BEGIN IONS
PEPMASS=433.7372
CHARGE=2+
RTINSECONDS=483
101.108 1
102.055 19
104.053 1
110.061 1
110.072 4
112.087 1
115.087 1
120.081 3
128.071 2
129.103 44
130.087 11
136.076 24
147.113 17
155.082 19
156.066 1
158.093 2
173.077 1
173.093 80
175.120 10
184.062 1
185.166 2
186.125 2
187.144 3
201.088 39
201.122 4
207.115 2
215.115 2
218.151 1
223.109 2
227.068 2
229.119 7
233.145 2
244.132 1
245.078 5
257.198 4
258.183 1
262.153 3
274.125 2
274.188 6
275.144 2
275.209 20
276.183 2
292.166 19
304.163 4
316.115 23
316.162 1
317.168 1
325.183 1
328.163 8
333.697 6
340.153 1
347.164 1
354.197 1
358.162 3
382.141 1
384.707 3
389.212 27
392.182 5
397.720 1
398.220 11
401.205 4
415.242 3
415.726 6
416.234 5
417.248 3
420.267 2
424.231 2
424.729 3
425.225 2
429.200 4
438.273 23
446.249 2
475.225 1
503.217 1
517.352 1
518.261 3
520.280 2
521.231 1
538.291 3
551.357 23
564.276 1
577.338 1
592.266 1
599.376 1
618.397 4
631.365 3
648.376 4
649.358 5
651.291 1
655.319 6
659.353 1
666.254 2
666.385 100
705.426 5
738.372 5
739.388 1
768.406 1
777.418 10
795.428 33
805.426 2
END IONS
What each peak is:
101.108 → K immonium
102.055 → E immonium
129.103 → y1-H2O
130.087 → y1-NH3
136.076 → Y immonium
147.113 → y1
173.093 → a2
201.088 → b2
201.122 → internal DL-CO
227.068 → internal ED-H2O
229.119 → internal DL
245.078 → internal ED
257.198 → y2-H2O
258.183 → y2-NH3
275.209 → y2
276.183 → y4++
292.166 → internal YK
316.115 → b3
325.183 → y5-NH3++
333.697 → y5++
340.153 → internal EDL-H2O
358.162 → internal EDL
389.212 → y6-H2O++
392.182 → internal DLY
398.220 → y6++
401.205 → a4
424.729 → prec-H2O++
425.225 → prec-NH3++
429.200 → b4
438.273 → y3
520.280 → internal DLYK
551.357 → y4
592.266 → b5
648.376 → y5-H2O
649.358 → y5-NH3
666.385 → y5
777.418 → y6-H2O
795.428 → y6
Candidates, best first: {"AEDLYKK": 0.99}
Modified residues: none; Formula: C39H63N9O13; Precursor mass error: +6.1 ppm; Matched intensity: 78%; Cleavages seen: 6 of 6; Source protein: Pantothenate synthetase (panC, Q729A4); Position in protein: 95-101; Residues the ladder does not order: none

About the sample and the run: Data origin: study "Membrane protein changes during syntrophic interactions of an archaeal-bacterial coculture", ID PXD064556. The study's record names Nitratidesulfovibrio vulgaris str. Hildenborough and Methanococcus maripaludis S2. Proteolysis: trypsin. For these measurements the instrument was Orbitrap Exploris 480 and fragmentation was done by HCD.